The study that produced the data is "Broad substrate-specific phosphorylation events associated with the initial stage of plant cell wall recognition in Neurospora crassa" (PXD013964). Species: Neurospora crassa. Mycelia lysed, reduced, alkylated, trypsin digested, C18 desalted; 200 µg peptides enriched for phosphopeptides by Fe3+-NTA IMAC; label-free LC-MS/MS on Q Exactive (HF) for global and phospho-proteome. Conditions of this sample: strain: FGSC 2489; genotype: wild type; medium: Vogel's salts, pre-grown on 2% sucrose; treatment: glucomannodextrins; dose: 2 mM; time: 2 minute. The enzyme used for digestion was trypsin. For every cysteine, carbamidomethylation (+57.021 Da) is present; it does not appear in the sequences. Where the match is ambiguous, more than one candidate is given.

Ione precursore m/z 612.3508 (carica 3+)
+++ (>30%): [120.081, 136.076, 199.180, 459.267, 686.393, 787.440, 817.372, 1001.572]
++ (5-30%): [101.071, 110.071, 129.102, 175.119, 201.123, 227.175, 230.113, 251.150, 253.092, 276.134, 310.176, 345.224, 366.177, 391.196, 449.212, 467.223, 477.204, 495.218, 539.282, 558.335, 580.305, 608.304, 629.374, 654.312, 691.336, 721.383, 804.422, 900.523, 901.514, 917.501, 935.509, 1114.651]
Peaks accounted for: H immonium = 110.071; y1 = 175.119; a2 = 199.180; b2 = 227.175; int TGA = 230.113; int HL = 251.150; int DH = 253.092; y3 = 345.224; int LDH = 366.177; y4 = 459.267; int DHLT = 467.223; int ELDH = 495.218; y5 = 558.335; y6 = 629.374; y7 = 686.393; b6 = 721.383; y8 = 787.440; y9 = 900.523; b8-H2O = 917.501; y10 = 1001.572; y11 = 1114.651
Best match: IIELDHLTITGAVNLGR [99%]
PTMs: none
Calculated mass: 1834.0312 Da
Error: -0.4 ppm
Intensity explained: 60%
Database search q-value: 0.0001
Protein match: UTP--glucose-1-phosphate uridylyltransferase (NCU02797, Q7SEL5)
Location: 465-481
Measured neutral mass: 1834.031 Da